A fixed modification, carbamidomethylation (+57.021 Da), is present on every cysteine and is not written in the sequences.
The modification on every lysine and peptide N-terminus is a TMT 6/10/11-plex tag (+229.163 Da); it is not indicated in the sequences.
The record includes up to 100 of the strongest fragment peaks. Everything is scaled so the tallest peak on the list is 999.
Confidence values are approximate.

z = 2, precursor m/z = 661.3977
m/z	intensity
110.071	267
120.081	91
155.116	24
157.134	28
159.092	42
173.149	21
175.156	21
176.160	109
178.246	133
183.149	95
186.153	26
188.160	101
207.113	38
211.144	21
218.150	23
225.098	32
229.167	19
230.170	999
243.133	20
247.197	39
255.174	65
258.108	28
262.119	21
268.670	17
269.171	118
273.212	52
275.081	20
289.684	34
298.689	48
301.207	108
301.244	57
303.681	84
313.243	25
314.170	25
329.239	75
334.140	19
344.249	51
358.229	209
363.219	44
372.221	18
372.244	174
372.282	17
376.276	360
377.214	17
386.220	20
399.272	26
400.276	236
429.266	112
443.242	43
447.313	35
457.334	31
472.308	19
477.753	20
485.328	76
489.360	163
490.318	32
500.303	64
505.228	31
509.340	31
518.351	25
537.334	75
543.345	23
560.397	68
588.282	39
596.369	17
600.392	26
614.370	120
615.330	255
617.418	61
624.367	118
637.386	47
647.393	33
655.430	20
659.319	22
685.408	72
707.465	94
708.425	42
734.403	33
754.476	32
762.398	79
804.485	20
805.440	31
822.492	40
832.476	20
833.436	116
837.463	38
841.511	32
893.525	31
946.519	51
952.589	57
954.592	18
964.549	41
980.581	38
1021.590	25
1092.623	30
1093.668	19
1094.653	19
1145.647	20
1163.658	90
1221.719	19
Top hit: AAIEAFNK (near certain)
Modifications: only the fixed ones; Monoisotopic mass: 1320.7807 Da; Mass error: +0.1 ppm; Bonds covered: 7 of 7; Source protein: Signal recognition particle subunit SRP68 (SRP68, Q9UHB9); Organism: Homo sapiens; Order taken from the database: none
Fragment assignments: 120.081 (immonium F), 230.170 (intact tag), 273.212 (a1), 301.207 (b1), 314.170 (internal AIE), 344.249 (a2), 372.244 (b2), 376.276 (y1), 457.334 (a3), 472.308 (y2-H2O), 485.328 (b3), 490.318 (y2), 614.370 (b4), 637.386 (y3), 685.408 (b5), 708.425 (y4), 804.485 (a6), 832.476 (b6), 837.463 (y5), 946.519 (b7), 1021.590 (y7)

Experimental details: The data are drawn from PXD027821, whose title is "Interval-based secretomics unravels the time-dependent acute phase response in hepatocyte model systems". The sample derives from Homo sapiens. Recorded for this sample: material: secretome (cell culture supernatant). Peptides were produced with trypsin as the protease. Instrument of acquisition: Q Exactive.